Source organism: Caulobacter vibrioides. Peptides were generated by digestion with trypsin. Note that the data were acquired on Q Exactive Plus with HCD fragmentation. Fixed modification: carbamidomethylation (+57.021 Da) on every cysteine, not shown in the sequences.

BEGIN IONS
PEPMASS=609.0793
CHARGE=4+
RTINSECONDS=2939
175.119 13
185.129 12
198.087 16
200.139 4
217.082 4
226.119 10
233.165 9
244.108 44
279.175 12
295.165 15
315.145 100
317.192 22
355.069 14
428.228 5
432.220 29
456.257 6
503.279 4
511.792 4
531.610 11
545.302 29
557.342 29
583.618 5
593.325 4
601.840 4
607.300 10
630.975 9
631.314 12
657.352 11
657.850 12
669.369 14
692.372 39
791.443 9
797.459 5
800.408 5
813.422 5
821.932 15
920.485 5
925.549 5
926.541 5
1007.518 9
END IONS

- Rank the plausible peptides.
  * RLADAAAKPQYQISEVFLDAAR: very strong, 99%

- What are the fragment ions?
  175.119 = y1, 317.192 = y3, 432.220 = y4, 456.257 = b4, 503.279 = b10-17(2+), 511.792 = b10(2+), 545.302 = y5, 593.325 = b11(2+), 657.352 = b12(2+), 657.850 = b12(2+) 13C, 669.369 = b7, 692.372 = y6, 791.443 = y7, 797.459 = b8, 813.422 = b15-17(2+), 821.932 = b15(2+), 920.485 = y8, 1007.518 = y9